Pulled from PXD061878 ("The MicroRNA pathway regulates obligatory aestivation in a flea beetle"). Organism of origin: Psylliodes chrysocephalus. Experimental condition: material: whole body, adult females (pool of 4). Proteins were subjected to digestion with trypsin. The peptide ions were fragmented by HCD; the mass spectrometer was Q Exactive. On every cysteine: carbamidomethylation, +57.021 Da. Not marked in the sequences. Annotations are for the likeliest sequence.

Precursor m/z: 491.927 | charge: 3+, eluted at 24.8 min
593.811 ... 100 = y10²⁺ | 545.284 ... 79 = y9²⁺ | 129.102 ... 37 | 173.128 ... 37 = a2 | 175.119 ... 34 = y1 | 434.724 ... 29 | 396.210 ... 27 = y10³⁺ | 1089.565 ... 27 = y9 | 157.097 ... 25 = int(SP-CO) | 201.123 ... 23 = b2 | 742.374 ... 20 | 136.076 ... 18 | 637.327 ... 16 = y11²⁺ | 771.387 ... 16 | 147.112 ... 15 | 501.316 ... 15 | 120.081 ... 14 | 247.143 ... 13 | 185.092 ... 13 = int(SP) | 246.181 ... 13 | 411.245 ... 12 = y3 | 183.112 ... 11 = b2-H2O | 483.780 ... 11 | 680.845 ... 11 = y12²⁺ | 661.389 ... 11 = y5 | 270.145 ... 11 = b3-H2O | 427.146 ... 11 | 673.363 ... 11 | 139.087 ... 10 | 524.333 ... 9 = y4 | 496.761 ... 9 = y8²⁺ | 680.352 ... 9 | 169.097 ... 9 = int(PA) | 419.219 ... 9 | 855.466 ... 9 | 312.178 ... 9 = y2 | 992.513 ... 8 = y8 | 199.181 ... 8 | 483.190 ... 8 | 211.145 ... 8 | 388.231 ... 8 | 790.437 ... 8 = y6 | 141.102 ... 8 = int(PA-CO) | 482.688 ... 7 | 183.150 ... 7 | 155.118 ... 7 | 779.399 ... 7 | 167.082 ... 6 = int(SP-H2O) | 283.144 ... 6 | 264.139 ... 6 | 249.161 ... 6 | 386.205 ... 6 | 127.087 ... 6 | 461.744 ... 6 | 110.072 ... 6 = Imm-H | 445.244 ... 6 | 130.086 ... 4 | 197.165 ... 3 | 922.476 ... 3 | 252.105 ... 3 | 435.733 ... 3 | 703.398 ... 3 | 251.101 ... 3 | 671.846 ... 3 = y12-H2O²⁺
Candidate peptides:
- LSSPPAMEHLVHR [99%]
PTMs: none; Elemental formula: C64H104N20O18S; Theoretical neutral mass: 1472.7558 Da; Share of listed intensity explained: 57%; Observed mass: 1472.759 Da; Cleavage: one end was not made by the enzyme; Order taken from the database: A6-M7